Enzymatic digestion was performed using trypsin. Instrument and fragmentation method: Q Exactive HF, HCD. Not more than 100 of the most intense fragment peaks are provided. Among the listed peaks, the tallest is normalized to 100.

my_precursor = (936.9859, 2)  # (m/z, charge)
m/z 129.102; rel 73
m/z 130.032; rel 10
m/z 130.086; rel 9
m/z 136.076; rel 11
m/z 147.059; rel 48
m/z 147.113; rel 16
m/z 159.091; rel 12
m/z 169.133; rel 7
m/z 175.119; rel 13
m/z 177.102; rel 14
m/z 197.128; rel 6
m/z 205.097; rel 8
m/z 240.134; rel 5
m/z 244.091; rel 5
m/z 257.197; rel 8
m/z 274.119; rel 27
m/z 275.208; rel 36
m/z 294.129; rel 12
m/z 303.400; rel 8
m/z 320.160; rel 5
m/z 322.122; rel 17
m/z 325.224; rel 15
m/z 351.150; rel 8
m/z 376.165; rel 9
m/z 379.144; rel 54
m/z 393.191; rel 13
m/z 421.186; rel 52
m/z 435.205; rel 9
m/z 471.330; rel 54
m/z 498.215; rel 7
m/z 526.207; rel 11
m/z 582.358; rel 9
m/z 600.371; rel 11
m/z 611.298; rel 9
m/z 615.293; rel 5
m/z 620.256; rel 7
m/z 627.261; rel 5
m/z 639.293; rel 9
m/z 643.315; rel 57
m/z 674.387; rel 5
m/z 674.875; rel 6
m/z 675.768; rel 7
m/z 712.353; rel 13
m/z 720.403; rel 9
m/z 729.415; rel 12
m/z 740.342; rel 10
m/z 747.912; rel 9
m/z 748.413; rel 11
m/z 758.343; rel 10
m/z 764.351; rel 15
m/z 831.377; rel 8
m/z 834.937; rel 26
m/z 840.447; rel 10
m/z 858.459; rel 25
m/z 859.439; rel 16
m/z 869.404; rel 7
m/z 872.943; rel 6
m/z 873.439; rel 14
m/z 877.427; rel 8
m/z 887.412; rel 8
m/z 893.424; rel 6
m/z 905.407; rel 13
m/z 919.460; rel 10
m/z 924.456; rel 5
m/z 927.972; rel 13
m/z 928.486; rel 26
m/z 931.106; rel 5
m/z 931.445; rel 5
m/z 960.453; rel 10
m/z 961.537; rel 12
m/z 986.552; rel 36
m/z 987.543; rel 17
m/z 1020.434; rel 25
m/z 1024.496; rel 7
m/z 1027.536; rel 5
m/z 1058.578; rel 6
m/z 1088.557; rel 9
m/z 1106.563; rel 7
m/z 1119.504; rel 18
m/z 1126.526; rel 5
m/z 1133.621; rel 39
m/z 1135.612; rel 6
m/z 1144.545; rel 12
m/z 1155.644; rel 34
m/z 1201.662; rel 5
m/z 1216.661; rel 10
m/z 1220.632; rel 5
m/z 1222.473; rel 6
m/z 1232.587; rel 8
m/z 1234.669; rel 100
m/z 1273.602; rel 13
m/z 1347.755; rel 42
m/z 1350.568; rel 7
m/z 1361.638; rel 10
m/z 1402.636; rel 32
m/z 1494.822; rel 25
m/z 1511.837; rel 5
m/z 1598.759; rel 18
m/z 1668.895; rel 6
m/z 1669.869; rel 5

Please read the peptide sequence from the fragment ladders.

The precursor ion at m/z 936.9859 carries charge 2+, so its neutral mass is 1871.957 Da.

Reading from the C-terminal end, the y series starts at water plus a proton (19.018):
y1 147.113: +128.095 = K
y2 275.208: +128.095 = K
y4 471.330: +196.122 = maybe P + V; order not shown
y5 600.371: +129.041 = E
y6 729.415: +129.044 = E
y7 858.459: +129.044 = E
y8 986.552: +128.093 = K
y9 1133.621: +147.069 = F
y10 1234.669: +101.048 = T
y11 1347.755: +113.086 = L/I
y12 1494.822: +147.067 = F
From the last y ion up to MH+: 378.14 = a gap (residues unknown)

b ladder as read from the N-terminus, with a proton (1.007) as the base:
b2 205.097: +204.090 = maybe F + G; order not shown
b3 379.144: +174.047 = C(+71.04)
b4 526.207: +147.063 = F
b5 639.293: +113.086 = L/I
b6 740.342: +101.049 = T
b7 887.412: +147.070 = F
b9 1144.545: +257.133 = maybe A + W, or E + K, or R + T; order not shown
b10 1273.602: +129.057 = E
b11 1402.636: +129.034 = E
b13 1598.759: +196.123 = maybe P + V; order not shown
Last b ion to whole peptide (MH+, less water): 256.19 = possibly K + K

Reading, N- to C-terminus: [204.090 Da]C[Propionamide]FLTFKEEE[196.123 Da]KK (unresolved stretches are given as masses). L = Leu or Ile.

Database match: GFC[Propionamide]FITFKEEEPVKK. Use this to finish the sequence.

204.090 Da is GF, whose residues add up to 204.090.
196.123 Da is PV, whose residues add up to 196.121.
Calculated mass 1871.949 Da; observed 1871.957 Da.

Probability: 99%
Fragment assignments: [(129.102, "y1-H2O"), (130.086, "y1-NH3"), (147.113, "y1"), (169.133, "internal-PV-CO"), (177.102, "a2"), (197.128, "internal-PV"), (205.097, "b2"), (257.197, "y2-H2O"), (275.208, "y2"), (294.129, "internal-FC[Propionamide]-CO"), (322.122, "internal-FC[Propionamide]"), (325.224, "internal-PVK"), (351.150, "a3"), (379.144, "b3"), (435.205, "internal-C[Propionamide]FI"), (471.330, "y4"), (498.215, "a4"), (526.207, "b4"), (582.358, "y5-H2O"), (600.371, "y5"), (611.298, "a5"), (639.293, "b5"), (674.387, "y11^2+"), (712.353, "a6"), (729.415, "y6"), (740.342, "b6"), (747.912, "y12^2+"), (748.413, "y12^2+ iso1"), (834.937, "y13^2+"), (840.447, "y7-H2O"), (858.459, "y7"), (869.404, "b7-H2O"), (887.412, "b7"), (927.972, "parent-H2O^2+"), (986.552, "y8"), (1133.621, "y9"), (1144.545, "b9"), (1216.661, "y10-H2O"), (1234.669, "y10"), (1273.602, "b10"), (1347.755, "y11"), (1402.636, "b11"), (1494.822, "y12"), (1598.759, "b13")]